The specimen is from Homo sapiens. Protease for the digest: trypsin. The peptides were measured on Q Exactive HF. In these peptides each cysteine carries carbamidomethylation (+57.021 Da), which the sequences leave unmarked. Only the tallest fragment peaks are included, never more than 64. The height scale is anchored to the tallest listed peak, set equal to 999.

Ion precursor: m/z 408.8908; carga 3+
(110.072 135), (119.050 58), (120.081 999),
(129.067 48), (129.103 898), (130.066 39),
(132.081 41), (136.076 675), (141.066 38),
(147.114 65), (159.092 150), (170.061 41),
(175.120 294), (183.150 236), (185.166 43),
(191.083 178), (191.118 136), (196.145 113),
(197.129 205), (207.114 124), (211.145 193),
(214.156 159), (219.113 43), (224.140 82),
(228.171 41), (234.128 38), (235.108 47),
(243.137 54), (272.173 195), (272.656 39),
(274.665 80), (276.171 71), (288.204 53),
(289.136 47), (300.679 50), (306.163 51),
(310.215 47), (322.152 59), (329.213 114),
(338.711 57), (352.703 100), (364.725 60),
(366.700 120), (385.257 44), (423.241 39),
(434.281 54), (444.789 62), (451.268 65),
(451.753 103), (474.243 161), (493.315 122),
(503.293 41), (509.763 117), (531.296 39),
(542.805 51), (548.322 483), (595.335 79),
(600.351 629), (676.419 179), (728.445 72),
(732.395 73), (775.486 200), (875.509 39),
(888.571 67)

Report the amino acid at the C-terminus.
That is arginine (R).

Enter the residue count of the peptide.
It contains 9 residues.

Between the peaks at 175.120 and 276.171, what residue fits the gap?
Taking the difference yields 101.051, in agreement with threonine (T), residue mass 101.048.

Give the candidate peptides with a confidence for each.
YWFKPNITR
Match probability: 0.99
Lower-ranked matches: none close

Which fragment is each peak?
175.12: y1; 276.17: y2; 503.29: y4; 600.35: y5; 300.68: y5++; 728.45: y6; 364.73: y6++; 875.51: y7; 531.30: y8++; 322.15: a2; 120.08: F immonium; 136.08: Y immonium; 159.09: W immonium

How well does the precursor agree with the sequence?
From the calculated m/z, 408.8890, an error of +4.4 ppm follows.